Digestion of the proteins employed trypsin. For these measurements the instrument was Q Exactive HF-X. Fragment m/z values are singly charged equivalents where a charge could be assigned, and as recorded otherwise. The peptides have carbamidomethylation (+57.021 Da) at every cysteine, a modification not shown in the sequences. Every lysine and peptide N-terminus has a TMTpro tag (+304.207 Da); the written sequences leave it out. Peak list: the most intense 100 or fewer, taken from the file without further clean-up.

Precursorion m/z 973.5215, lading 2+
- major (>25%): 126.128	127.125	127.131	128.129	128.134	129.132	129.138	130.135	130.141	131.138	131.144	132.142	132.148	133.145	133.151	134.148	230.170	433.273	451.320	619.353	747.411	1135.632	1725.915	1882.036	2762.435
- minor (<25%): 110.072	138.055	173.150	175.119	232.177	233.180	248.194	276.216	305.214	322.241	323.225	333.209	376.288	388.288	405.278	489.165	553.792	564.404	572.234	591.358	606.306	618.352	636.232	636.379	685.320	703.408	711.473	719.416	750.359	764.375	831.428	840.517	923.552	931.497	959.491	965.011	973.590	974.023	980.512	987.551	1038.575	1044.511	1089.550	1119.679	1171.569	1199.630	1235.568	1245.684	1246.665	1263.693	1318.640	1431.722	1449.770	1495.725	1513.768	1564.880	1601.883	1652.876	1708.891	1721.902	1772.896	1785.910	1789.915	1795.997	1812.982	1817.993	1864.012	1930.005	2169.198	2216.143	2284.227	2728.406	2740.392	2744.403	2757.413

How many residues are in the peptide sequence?
Residue count: 10.

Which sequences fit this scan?
QWQPDM[Oxidation]EFIK - near certain, 99%

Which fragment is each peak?
126.13 reporter, 127.13 reporter, 127.13 reporter, 128.13 reporter, 128.13 reporter, 129.13 reporter, 129.14 reporter, 130.14 reporter, 130.14 reporter, 131.14 reporter, 131.14 reporter, 132.14 reporter, 132.15 reporter, 133.15 reporter, 133.15 reporter, 134.15 reporter, 305.21 cleaved tag, 405.28 a1, 433.27 b1, 451.32 y1, 489.17 internal-PDM[Oxidation]E, 564.40 y2, 591.36 a2, 619.35 b2, 636.23 internal-PDM[Oxidation]EF, 711.47 y3, 719.42 a3, 747.41 b3, 840.52 y4, 923.55 y5-CH4SO, 931.50 a5, 959.49 b5, 965.01 precursor-NH3++, 987.55 y5, 1038.58 y6-CH4SO, 1135.63 y7-CH4SO, 1171.57 b7-CH4SO, 1199.63 y7, 1235.57 b7, 1263.69 y8-CH4SO, 1318.64 b8-CH4SO, 1431.72 b9-CH4SO, 1449.77 y9-CH4SO, 1495.73 b9, 1513.77 y9